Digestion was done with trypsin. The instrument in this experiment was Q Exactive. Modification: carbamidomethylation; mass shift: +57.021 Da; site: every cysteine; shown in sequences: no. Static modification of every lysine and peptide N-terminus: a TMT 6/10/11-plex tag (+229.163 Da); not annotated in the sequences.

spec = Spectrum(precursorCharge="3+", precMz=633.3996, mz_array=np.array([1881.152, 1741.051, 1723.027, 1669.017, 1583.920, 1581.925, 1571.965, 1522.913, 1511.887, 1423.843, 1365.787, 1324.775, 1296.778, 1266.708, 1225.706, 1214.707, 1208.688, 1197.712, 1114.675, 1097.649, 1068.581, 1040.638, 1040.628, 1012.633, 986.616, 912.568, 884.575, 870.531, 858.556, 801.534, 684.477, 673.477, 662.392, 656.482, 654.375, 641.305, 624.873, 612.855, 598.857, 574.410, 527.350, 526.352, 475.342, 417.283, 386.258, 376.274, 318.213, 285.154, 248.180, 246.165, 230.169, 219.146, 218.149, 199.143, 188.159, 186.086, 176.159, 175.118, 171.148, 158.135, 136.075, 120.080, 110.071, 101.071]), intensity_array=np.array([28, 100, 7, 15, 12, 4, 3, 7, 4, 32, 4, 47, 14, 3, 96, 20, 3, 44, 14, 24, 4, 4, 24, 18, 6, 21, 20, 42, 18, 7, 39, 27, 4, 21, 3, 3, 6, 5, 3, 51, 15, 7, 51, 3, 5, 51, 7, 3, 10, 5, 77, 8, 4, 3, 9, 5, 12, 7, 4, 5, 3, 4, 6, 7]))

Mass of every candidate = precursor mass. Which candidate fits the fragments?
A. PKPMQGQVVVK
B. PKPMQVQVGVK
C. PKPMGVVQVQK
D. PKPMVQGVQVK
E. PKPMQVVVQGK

Option A, PKPMQGQVVVK.

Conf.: 99%
Assignments: [(101.071, "imm(Q)"), (171.148, "int. VV-CO"), (186.086, "int. QG"), (199.143, "int. VV"), (230.169, "tag ion"), (285.154, "int. GQV"), (376.274, "y1"), (475.342, "y2"), (574.410, "y3"), (641.305, "int. PMQGQV"), (654.375, "b8-NH3^2"), (656.482, "a2"), (673.477, "y4"), (684.477, "b2"), (801.534, "y5"), (858.556, "y6"), (884.575, "a4"), (912.568, "b4"), (986.616, "y7"), (1097.649, "b6"), (1197.712, "a7"), (1208.688, "b7-NH3"), (1214.707, "y9"), (1225.706, "b7"), (1296.778, "a8"), (1324.775, "b8"), (1423.843, "b9"), (1522.913, "b10"), (1571.965, "y10")]